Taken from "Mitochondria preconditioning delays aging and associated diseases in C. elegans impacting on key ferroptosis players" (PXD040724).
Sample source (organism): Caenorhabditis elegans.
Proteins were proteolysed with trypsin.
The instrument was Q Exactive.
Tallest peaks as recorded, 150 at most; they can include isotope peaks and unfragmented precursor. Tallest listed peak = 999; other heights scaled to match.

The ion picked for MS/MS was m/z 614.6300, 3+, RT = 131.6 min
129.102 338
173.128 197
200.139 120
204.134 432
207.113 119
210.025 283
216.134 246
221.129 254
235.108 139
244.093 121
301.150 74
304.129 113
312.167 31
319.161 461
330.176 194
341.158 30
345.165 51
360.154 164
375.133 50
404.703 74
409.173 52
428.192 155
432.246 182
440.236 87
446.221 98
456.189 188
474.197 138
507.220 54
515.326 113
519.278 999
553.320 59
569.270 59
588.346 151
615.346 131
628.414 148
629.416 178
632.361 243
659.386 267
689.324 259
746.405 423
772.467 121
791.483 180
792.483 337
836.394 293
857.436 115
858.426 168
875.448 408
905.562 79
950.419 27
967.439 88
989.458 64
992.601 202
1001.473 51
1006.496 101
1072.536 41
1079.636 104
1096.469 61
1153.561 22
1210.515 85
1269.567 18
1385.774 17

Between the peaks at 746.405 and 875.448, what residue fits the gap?
The difference is 129.043, which corresponds to glutamate (E), residue mass 129.043.

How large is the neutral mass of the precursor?
1840.868 Da, from (m/z − 1.00728) × 3.

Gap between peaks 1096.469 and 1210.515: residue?
The distance between the peaks is 114.046, which fits the residue mass of asparagine (N), 114.043.

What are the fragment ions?
204.134 = y2; 319.161 = y3; 432.246 = y4; 519.278 = y5; 632.361 = y6; 746.405 = y7; 875.448 = y8; 1006.496 = y9; 1153.561 = y10; 216.134 = b2; 330.176 = b3; 689.324 = b6; 345.165 = b6 2+; 836.394 = b7; 967.439 = b8; 1096.469 = b9; 1210.515 = b10; 129.102 = y1-H2O; 301.150 = y3-H2O; 857.436 = y8-H2O; 858.426 = y8-NH3; 989.458 = y9-NH3; 312.167 = b3-H2O; 950.419 = b8-NH3; 244.093 = internal EN; 360.154 = internal PFD; 375.133 = internal MEN; 474.197 = internal NPFD; 507.220 = internal PFDF

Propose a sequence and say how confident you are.
SKNPFDFMENISIDGK
Certainty: 99%
Lower-ranked matches: none found

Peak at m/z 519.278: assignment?
Identity of m/z 519.278: y5 - the last 5 residues (SIDGK), charge 1+.

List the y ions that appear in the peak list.
y2, y3, y4, y5, y6, y7, y8, y9 and y10.

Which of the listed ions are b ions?
b2, b3, b6, b7, b8, b9 and b10.

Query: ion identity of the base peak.
Peak m/z 519.278 -> y5: the last 5 residues (SIDGK), charge 1+.